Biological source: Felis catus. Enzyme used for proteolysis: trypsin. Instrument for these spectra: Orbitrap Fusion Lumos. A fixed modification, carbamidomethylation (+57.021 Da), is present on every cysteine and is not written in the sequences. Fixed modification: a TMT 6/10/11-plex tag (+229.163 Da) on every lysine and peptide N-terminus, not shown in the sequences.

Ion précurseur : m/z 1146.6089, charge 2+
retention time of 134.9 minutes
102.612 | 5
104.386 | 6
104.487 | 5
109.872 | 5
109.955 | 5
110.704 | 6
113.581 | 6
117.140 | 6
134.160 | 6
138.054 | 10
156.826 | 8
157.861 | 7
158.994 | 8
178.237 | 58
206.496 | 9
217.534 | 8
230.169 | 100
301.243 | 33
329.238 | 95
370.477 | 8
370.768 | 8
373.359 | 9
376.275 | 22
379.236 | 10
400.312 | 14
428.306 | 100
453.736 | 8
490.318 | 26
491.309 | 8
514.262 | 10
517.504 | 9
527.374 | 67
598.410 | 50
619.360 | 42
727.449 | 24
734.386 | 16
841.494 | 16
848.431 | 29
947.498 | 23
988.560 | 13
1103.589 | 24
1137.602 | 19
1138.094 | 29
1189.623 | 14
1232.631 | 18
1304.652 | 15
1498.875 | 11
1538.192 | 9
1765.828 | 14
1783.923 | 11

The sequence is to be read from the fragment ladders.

The neutral mass calculated from the precursor m/z 1146.6089 and charge 2+ is 2291.203 Da.

From a start of water plus a proton (19.018), the y ions read from the C-terminal end:
y1 376.275: +357.257 = K(+229.16)
y2 490.318: +114.043 = N
y3 619.360: +129.042 = E
y4 734.386: +115.026 = D
y5 848.431: +114.045 = N
y6 947.498: +99.067 = V
y8 1189.623: +242.125 = a gap consistent with E + L/I
y9 1304.652: +115.029 = D
y 1765.828: +461.176 = residues not identified by this step
End of the y ladder to MH+: 526.38 = residues not identified by this step

b ions in order from the N-terminus, measured from a proton (1.007):
b1 329.238: +328.231 = V with the terminal +229.16
b2 428.306: +99.068 = V
b3 527.374: +99.068 = V
b4 598.410: +71.036 = A
b5 727.449: +129.039 = E
b6 841.494: +114.045 = N
b7 988.560: +147.066 = F
b8 1103.589: +115.029 = D
b9 1232.631: +129.042 = E

From b 1232.631, y 947.498 and the neutral mass: 113.09 = L/I

Matched to VVVAENFDEIVNDENK, 2291.205 Da calc. The ladders do not distinguish L from I.

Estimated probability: 99%
Ions assigned: 230.169: cleaved tag, 301.243: a1, 329.238: b1, 376.275: y1, 400.312: a2, 428.306: b2, 490.318: y2, 527.374: b3, 598.410: b4, 619.360: y3, 727.449: b5, 734.386: y4, 841.494: b6, 848.431: y5, 947.498: y6, 988.560: b7, 1103.589: b8, 1137.602: precursor-H2O 2+, 1138.094: precursor-NH3 2+, 1189.623: y8, 1232.631: b9, 1304.652: y9, 1765.828: y13